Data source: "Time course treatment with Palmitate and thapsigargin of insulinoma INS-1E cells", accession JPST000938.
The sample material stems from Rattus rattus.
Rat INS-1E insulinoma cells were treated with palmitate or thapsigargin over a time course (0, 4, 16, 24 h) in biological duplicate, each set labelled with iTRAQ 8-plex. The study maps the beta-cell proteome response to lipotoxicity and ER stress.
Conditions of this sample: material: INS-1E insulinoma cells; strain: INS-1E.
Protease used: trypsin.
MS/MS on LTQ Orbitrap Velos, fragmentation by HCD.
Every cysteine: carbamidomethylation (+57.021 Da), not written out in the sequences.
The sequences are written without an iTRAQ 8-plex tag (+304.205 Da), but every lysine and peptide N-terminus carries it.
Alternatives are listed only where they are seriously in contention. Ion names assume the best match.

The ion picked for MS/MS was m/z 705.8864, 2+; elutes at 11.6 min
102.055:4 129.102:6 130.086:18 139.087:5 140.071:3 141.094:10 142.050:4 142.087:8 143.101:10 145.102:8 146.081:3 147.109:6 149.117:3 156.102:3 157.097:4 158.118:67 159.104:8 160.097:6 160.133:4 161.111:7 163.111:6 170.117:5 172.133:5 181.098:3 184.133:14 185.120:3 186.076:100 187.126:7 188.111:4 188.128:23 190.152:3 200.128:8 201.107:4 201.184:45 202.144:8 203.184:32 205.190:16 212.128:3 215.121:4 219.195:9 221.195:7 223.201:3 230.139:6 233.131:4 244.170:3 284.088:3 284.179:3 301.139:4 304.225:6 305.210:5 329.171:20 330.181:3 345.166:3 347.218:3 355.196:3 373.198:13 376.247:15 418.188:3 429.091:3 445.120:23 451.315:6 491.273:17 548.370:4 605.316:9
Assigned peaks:
y1	451.315
y2	548.370
b1	376.247
b2	491.273
b3	605.316
E immonium	102.055
intact tag	305.210
Hits:
- ADNEEPK, 90%
Mods: only the fixed ones | Error: -2.1 ppm | Intensity explained: 9% | Cleavages seen: 5 of 6 | Source protein: Nuclear pore complex protein Nup153 (Nup153, P49791) | Observed mass: 1409.758 Da | Order not shown by the fragments: none